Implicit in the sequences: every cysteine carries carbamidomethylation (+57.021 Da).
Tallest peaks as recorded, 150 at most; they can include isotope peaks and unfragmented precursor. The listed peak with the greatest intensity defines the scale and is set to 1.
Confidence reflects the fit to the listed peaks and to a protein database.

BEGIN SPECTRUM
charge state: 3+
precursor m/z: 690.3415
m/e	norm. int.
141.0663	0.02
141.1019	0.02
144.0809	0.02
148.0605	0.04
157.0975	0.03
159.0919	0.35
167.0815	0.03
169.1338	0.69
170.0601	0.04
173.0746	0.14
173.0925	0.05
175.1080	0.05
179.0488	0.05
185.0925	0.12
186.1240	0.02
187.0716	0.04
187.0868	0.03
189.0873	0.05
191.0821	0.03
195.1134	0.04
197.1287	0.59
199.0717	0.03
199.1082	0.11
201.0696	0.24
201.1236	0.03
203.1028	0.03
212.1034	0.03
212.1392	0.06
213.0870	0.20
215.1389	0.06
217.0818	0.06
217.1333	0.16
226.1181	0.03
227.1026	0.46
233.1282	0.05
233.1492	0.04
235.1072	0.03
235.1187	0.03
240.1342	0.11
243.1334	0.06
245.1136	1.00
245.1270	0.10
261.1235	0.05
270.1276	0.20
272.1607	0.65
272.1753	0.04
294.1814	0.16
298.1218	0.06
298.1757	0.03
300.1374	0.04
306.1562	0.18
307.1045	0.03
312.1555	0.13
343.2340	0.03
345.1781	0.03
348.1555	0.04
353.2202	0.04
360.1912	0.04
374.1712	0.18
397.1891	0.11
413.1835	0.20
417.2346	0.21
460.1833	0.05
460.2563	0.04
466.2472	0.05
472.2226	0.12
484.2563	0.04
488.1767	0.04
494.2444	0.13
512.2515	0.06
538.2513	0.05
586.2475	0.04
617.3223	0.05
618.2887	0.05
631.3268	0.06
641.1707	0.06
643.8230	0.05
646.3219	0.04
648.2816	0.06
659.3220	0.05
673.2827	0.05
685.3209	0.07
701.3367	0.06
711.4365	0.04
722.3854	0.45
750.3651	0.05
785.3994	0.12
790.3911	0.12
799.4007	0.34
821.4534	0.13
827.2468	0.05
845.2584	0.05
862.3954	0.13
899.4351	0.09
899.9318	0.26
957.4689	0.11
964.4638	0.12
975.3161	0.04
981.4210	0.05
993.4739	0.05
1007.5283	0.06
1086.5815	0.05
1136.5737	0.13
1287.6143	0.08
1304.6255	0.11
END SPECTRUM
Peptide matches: {"VPDPEFSGKPYSPPVPCPV": 0.99}
Precursor error: +2.5 ppm
Bonds covered: 9 of 18
Taxon: Mus musculus
Peak labels: 169.1338 a(2), 197.1287 b(2), 215.1389 y(2), 294.1814 int. PPV, 312.1555 b(3), 348.1555 int. PYS, 374.1712 int. PEF, 472.2226 y(4), 538.2513 b(5), 586.2475 int. PDPEF, 646.3219 int. PEFSGK, 673.2827 int. PDPEFS, 685.3209 b(6), 701.3367 b(13)++, 790.3911 b(15)-H2O++, 799.4007 b(15)++, 957.4689 b(9), 1304.6255 b(12)

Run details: Note that the peptides were measured with no protease digestion. The peptides were measured on Q Exactive.